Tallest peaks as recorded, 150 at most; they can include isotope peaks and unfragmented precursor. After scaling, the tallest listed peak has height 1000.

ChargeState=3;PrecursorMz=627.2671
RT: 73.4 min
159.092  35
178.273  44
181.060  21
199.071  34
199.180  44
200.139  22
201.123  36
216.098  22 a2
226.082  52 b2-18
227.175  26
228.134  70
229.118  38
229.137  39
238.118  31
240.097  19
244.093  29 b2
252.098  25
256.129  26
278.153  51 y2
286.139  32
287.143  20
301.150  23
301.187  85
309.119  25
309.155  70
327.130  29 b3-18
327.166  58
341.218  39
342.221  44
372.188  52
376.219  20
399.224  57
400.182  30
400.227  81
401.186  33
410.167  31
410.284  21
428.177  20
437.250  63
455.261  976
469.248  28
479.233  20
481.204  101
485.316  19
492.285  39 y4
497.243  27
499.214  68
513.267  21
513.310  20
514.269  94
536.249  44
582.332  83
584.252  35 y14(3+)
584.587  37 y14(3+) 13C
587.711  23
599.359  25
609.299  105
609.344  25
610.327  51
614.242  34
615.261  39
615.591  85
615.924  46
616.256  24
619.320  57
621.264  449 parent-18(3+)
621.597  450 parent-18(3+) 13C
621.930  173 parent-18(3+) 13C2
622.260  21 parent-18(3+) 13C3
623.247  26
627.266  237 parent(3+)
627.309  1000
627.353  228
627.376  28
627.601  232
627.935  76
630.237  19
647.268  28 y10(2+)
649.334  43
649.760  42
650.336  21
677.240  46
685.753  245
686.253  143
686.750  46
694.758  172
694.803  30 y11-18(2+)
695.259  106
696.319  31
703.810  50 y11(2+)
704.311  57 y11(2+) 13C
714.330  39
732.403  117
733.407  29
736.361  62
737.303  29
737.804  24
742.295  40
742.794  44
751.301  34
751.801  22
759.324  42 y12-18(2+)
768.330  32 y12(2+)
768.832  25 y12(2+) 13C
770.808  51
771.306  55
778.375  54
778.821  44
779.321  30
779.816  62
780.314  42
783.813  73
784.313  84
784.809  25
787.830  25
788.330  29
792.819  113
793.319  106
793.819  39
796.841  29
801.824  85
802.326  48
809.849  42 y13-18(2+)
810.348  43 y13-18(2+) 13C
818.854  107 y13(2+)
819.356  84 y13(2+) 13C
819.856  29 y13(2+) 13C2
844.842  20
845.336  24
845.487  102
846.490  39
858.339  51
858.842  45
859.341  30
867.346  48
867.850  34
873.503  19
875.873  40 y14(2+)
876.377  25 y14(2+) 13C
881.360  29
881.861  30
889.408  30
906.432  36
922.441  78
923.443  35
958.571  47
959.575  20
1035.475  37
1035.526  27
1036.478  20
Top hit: ENTELNC[Carbamidomethyl]FQVDLTMK + a calcium ion in place of two protons (+37.947 Da) (site open)
Estimated confidence: low
Other contenders: nothing close

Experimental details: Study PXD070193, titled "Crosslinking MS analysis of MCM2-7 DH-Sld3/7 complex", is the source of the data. Source organism: Saccharomyces cerevisiae. Experimental condition: run type: fraction series; material: purified MCM2-7 double hexamer-Sld3/Sld7 protein complex; treatment: BS3 crosslinking; dose: 5 mM BS3; extract: tryptic peptides, size exclusion enriched crosslinked peptides; fraction: SEC fraction 9. Protease used: trypsin. Instrument: Orbitrap Fusion Lumos.